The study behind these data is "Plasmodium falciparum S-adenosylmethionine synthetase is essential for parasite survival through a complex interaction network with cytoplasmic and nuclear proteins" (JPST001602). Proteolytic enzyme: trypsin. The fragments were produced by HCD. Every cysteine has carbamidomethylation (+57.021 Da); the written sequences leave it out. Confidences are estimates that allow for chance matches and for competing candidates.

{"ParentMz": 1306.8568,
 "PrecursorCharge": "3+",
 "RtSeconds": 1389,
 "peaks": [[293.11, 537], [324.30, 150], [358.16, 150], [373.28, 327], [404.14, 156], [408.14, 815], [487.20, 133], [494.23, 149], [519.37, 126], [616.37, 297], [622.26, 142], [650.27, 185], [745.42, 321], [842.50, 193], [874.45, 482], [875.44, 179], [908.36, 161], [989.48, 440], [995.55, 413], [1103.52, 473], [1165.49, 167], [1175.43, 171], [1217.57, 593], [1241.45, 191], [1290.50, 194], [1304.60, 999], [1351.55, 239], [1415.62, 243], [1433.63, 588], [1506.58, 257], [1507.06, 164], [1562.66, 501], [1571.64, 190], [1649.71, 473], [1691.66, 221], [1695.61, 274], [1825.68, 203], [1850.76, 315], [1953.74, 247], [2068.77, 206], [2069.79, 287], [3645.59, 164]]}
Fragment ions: 293.11 (b2) | 358.16 (int EDL) | 373.28 (y3) | 404.14 (int DSNS) | 408.14 (b3) | 616.37 (y5) | 650.27 (b5) | 745.42 (y6) | 874.45 (y7) | 908.36 (b7) | 989.48 (y8) | 1103.52 (y9) | 1165.49 (b9) | 1217.57 (y10) | 1304.60 (y11) | 1351.55 (b11) | 1415.62 (y12-H2O) | 1433.63 (y12) | 1562.66 (y13) | 1649.71 (y14) | 1850.76 (y16) | 1953.74 (b16) | 2068.77 (b17)
Peptide: YEDLEEEKEGENDDEEDSNSEESNNDEENELIK
How sure: confident
PTMs: none | Molecular formula: C155H232N40O79 | Mass error: +3.0 ppm | Matched intensity: 70% | Backbone bonds with an ion: 19 of 32 | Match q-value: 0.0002 | Precursor neutral mass: 3917.549 Da